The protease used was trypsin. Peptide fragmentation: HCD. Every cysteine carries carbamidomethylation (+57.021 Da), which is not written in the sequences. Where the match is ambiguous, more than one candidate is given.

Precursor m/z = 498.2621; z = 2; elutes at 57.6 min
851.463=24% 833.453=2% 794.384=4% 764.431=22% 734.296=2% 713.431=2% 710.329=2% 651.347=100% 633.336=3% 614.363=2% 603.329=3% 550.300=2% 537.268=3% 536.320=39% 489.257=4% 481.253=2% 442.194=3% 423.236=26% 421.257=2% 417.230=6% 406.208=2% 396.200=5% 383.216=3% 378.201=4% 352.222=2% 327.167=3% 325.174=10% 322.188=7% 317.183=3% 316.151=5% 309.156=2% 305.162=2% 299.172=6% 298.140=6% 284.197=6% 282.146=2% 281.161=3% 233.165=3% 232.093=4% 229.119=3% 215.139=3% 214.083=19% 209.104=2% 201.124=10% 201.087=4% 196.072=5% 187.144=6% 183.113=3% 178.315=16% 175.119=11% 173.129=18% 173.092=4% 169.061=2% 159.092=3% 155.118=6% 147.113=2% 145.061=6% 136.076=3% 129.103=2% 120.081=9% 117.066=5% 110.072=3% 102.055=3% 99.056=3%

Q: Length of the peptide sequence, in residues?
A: Number of residues: 9.

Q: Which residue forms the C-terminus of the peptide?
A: R = arginine.

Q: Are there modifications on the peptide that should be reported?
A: None.

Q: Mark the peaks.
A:
  175.119 y1 +R
  322.188 y2 +F
  423.236 y3 +T
  536.320 y4 +I
  651.347 y5 +D
  764.431 y6 +L
  851.463 y7 +S
  145.061 b2 +GS
  232.093 b3 +S
  305.162 y2-NH3
  406.208 y3-NH3
  633.336 y5-H2O
  833.453 y7-H2O
  417.230 y7-H2O^2
  214.083 b3-H2O
  327.167 b4-H2O
  442.194 b5-H2O
  117.066 a2
  489.257 precursor-H2O^2
  173.129 int SL-CO
  183.113 int SL-H2O
  187.144 int IT-CO
  201.124 int SL
  215.139 int IT
  229.119 int LD
  298.140 int SLD-H2O
  316.151 int SLD
  120.081 imm(F)

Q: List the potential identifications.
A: GSSLDITFR (almost certain)

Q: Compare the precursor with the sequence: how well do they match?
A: m/z calculated: 498.2615. Resulting error: +1.3 ppm.

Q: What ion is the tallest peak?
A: The ion at m/z 651.347 is y5, corresponding to the last 5 residues (DITFR), charge 1+.

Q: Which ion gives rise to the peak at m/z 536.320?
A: m/z 536.320, ion y4, the last 4 residues (ITFR), charge 1+.

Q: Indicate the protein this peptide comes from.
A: Mannan-binding lectin serine protease 2 (MASP2, O00187), residues 110 to 118.